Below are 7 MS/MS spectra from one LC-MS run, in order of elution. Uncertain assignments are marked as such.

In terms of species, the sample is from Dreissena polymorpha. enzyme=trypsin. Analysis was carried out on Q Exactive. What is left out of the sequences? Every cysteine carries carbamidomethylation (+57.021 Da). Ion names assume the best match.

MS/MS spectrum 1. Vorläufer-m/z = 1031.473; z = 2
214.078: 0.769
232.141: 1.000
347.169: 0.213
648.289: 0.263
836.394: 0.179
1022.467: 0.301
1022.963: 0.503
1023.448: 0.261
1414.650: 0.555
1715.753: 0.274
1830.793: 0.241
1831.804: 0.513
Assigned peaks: 232.141 (y2) | 347.169 (y3) | 648.289 (y6) | 836.394 (b7) | 1022.467 (prec-H2O^2) | 1022.963 (prec-NH3^2) | 1414.650 (b13) | 1715.753 (b16) | 1830.793 (b17) | 1831.804 (b17 13C)
ID: VQHRGEESHPAADVSDDGR (tentative)

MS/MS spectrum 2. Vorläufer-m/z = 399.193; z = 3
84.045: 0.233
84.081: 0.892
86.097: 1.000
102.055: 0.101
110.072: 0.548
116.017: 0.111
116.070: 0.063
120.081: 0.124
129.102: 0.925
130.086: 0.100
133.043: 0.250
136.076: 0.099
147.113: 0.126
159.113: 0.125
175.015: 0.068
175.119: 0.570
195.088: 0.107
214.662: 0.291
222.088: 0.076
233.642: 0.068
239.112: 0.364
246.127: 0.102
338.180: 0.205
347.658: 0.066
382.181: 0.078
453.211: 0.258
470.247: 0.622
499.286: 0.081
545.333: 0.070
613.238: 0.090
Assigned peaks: 86.097 (Imm-L/I) | 110.072 (Imm-H) | 133.043 (Imm-C(cam)) | 175.119 (y1) | 239.112 (b2) | 338.180 (b3) | 382.181 (y3-NH3) | 453.211 (b4) | 470.247 (y4) | 613.238 (b5)
ID: THVDCIASHR (firm)

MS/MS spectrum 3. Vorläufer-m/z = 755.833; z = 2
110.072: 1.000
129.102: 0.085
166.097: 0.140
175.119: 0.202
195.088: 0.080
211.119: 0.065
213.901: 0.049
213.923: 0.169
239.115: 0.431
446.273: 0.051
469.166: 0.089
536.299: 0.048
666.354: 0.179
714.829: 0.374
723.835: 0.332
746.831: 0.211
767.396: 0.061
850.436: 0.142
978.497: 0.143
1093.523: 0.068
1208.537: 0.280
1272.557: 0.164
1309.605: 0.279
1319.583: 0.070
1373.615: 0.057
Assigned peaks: 110.072 (Imm-H) | 175.119 (y1) | 211.119 (a2) | 239.115 (b2) | 446.273 (y4) | 469.166 (b4) | 666.354 (y6) | 723.835 (prec-CH4SO^2) | 746.831 (prec-H2O^2) | 767.396 (y7) | 850.436 (y8-CH4SO) | 978.497 (y9-CH4SO) | 1093.523 (y10-CH4SO) | 1272.557 (y11) | 1309.605 (y12-CH4SO) | 1373.615 (y12)
ID: HTDDQM[+15.9949]TGYVATR (firm)

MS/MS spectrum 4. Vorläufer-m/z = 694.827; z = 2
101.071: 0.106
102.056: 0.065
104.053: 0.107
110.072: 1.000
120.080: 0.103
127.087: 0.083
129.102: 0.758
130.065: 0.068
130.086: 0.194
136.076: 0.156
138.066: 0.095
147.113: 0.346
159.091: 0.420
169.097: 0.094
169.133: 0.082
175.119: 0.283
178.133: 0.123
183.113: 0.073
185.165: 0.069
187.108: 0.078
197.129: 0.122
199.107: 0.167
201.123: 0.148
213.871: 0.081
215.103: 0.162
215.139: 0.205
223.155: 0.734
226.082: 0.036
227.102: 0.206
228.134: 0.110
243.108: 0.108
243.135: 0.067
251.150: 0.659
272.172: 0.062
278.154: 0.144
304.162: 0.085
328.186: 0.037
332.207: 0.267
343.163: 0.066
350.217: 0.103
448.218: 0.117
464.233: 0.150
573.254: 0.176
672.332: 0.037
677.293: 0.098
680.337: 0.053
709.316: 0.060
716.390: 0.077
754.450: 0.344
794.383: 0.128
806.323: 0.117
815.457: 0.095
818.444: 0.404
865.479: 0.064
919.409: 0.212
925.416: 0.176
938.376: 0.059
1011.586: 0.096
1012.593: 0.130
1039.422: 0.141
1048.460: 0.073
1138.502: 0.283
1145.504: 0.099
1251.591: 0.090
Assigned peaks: 104.053 (Imm-M) | 110.072 (Imm-H) | 129.102 (y1-H2O) | 130.086 (y1-NH3) | 147.113 (y1) | 159.091 (Imm-W) | 183.113 (VT-H2O internal) | 201.123 (VT internal) | 223.155 (a2) | 251.150 (b2) | 278.154 (y2) | 332.207 (b3-H2O) | 350.217 (b3) | 464.233 (y3) | 680.337 (b6) | 709.316 (y5) | 794.383 (b7) | 806.323 (y6-H2O) | 925.416 (b8) | 938.376 (y7) | 1039.422 (y8) | 1138.502 (y9) | 1251.591 (y10)
ID: HLVTNDNMWMK (firm)

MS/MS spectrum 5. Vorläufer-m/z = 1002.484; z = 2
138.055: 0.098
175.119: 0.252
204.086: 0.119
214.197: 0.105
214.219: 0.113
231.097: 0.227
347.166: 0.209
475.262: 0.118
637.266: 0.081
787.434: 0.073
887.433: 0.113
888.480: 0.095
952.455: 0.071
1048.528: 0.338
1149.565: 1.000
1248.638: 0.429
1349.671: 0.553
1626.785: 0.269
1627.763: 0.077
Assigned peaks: 175.119 (y1) | 231.097 (b2) | 347.166 (y3) | 475.262 (y4) | 637.266 (b6-H2O) | 787.434 (y7) | 887.433 (y16^2) | 888.480 (y8) | 1048.528 (y9) | 1149.565 (y10) | 1248.638 (y11) | 1349.671 (y12) | 1626.785 (y15)
ID: TEFGGYTVTCTAQLKGDR (good)

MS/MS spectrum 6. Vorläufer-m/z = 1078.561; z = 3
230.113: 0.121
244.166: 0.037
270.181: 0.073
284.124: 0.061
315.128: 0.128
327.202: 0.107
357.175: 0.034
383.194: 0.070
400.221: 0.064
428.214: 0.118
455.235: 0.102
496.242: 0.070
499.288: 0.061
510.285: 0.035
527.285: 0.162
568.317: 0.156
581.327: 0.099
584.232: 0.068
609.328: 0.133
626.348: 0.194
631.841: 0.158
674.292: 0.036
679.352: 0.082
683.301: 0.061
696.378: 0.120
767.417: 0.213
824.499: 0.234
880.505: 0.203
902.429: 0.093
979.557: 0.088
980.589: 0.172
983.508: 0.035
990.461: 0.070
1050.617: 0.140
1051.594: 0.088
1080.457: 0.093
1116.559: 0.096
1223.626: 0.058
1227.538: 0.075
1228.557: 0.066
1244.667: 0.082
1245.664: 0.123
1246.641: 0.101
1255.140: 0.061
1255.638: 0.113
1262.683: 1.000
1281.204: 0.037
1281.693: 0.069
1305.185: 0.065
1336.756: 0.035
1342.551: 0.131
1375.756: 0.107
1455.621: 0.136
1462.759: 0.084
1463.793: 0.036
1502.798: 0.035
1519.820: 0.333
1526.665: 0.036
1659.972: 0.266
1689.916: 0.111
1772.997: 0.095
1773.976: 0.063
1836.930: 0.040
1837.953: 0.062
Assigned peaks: 230.113 (GAT internal) | 270.181 (b3) | 284.124 (PDA internal) | 315.128 (AEN internal) | 327.202 (NLV internal) | 357.175 (ENL internal) | 383.194 (PDAV internal) | 428.214 (AENL internal) | 455.235 (y4) | 496.242 (b5-NH3) | 568.317 (y5) | 609.328 (b6-NH3) | 626.348 (b6) | 631.841 (y12^2) | 679.352 (y6-NH3) | 696.378 (y6) | 767.417 (y7) | 880.505 (y8) | 979.557 (y9) | 1050.617 (y10) | 1244.667 (y12-H2O) | 1245.664 (y12-NH3) | 1246.641 (y25-NH3^2) | 1255.140 (y25^2) | 1255.638 (y25^2 13C) | 1262.683 (y12) | 1375.756 (y13) | 1502.798 (y15-NH3) | 1519.820 (y15) | 1689.916 (y17) | 1836.930 (y18)
ID: VVAENLVSDGATLQM[+15.9949]GIGSIPDAVLAQLGNHK (good)

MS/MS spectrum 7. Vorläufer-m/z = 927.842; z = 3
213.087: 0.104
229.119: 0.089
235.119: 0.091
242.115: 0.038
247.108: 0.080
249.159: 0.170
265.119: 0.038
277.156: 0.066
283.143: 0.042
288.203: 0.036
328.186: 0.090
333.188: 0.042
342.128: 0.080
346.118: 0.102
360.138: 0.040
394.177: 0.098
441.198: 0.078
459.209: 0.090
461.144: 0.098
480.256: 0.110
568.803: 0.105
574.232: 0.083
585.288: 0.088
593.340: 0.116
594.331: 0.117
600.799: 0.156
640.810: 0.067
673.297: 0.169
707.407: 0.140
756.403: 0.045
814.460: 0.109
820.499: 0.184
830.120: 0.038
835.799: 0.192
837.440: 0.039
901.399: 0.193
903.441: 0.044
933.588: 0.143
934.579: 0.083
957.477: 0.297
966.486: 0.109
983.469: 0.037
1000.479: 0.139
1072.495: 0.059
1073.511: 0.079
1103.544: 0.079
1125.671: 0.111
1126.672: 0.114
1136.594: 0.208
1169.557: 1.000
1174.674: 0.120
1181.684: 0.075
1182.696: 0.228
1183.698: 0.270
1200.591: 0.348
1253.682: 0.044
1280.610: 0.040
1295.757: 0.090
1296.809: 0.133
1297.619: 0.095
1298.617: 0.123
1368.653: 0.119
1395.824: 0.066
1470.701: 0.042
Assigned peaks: 249.159 (a2) | 277.156 (b2) | 568.803 (y10-CH4SO^2) | 600.799 (y10^2) | 835.799 (y23^3) | 837.440 (y7) | 966.486 (y8) | 1103.544 (y9) | 1136.594 (y10-CH4SO) | 1200.591 (y10)
ID: YLPPATQVILISATLPHEILEM[+15.9949]TSK (tentative)